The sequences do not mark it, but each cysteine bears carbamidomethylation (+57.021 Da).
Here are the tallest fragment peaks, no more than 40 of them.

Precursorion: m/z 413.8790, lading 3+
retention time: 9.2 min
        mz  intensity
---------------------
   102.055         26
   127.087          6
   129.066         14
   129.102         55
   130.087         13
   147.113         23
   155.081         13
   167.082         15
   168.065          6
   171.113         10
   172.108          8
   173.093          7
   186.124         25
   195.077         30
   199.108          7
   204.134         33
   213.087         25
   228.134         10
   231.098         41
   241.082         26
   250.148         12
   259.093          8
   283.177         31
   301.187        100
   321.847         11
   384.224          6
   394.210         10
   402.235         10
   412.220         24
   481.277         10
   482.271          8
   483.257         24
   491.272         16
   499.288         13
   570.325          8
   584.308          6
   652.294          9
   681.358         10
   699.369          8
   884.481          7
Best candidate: EEPGKEAPTPGK
Est. probability: 0.99
Could also be: none
Modifications: none | Monoisotopic mass: 1238.6143 Da | Mass error: +0.7 ppm | Intensity explained: 79% | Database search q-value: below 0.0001 | Protein: IF rod domain-containing protein (NEFH, A0ABI7ZCU4) | Location: 1054-1065 | Species: Felis catus | Measured neutral mass: 1238.615 Da | Stretches of unproven order: G4-K5
Peak assignments:
147.113	y1 +K
204.134	y2 +G
301.187	y3 +P
402.235	y4 +T
499.288	y5 +P
250.148	y5++
570.325	y6 +A
699.369	y7 +E
884.481	y9 +GK
491.272	y10++ +P
259.093	b2 +EE
129.102	y1-H2O
130.087	y1-NH3
186.124	y2-H2O
283.177	y3-H2O
384.224	y4-H2O
481.277	y5-H2O
681.358	y7-H2O
241.082	b2-H2O
652.294	b6-H2O
102.055	a1
231.098	a2
127.087	internal PG-CO
155.081	internal PG
171.113	internal PT-CO
199.108	internal PT
412.220	internal EPGK
483.257	internal PGKEA

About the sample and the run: The material is from Felis catus. Experimental condition: material: brain tissue; health: healthy. For digestion, trypsin was used. Instrument: Q Exactive HF, HCD.